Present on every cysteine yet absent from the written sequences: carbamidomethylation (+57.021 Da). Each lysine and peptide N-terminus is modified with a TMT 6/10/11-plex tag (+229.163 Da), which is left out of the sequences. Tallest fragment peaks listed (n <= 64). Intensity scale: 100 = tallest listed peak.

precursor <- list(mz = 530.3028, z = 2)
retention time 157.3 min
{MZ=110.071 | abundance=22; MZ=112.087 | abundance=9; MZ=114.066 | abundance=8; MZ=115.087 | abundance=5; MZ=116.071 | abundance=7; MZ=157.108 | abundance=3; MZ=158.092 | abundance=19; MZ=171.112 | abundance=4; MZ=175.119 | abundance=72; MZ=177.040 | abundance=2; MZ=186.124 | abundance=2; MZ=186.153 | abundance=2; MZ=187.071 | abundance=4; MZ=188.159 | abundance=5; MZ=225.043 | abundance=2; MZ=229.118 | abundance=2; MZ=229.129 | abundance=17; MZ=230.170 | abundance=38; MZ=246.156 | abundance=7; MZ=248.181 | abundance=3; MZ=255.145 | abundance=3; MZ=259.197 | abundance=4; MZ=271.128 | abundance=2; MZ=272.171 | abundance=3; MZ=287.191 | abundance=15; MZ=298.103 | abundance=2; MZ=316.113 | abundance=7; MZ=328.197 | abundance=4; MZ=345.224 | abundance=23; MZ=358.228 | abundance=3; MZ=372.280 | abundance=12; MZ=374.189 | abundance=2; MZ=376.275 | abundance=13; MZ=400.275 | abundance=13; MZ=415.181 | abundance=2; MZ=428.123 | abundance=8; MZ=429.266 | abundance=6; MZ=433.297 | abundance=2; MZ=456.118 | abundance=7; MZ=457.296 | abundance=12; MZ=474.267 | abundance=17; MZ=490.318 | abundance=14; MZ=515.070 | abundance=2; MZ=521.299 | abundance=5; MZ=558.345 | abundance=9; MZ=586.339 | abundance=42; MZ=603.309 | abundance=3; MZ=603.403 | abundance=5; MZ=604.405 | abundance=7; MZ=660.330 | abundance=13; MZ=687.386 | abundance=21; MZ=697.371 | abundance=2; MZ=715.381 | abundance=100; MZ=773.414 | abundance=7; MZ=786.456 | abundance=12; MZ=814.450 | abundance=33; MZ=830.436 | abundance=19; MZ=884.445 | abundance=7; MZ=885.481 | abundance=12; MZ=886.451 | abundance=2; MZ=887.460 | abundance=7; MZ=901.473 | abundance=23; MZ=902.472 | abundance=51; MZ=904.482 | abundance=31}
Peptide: GIGEEVAR [very high]
Modified residues: only the fixed ones
Chemical formula: C42[13C]4H79N12[15N]O15
Monoisotopic mass: 1058.5923 Da
Mass error: -1.2 ppm
Matched intensity: 66%
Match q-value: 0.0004
Measured neutral mass: 1058.591 Da
Order not fixed by the main ion series: none
Peak identities:
* 112.09 = imm R-NH3
* 157.11 = y1-H2O
* 158.09 = y1-NH3
* 171.11 = internal IG
* 175.12 = y1
* 187.07 = internal GE
* 229.12 = internal EV
* 229.13 = y2-NH3
* 230.17 = whole tag
* 246.16 = y2
* 259.20 = a1
* 287.19 = b1
* 298.10 = internal GEE-H2O
* 316.11 = internal GEE
* 328.20 = y3-NH3
* 345.22 = y3
* 372.28 = a2
* 400.28 = b2
* 415.18 = internal GEEV
* 457.30 = b3
* 474.27 = y4
* 521.30 = parent-H2O²⁺
* 558.35 = a4
* 586.34 = b4
* 603.31 = y5
* 660.33 = y6
* 687.39 = a5
* 697.37 = b5-H2O
* 715.38 = b5
* 773.41 = y7
* 786.46 = a6
* 814.45 = b6
* 885.48 = b7

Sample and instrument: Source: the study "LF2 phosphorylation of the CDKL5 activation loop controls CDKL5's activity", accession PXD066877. Sample from Chlamydomonas reinhardtii. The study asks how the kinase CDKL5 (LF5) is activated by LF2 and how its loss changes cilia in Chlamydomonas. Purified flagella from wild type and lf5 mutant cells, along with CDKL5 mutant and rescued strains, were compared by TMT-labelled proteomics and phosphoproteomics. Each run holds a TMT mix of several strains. Experimental condition: method: TMT 6-plex, Q Exactive Plus. For digestion, trypsin was used. Fragmentation = HCD.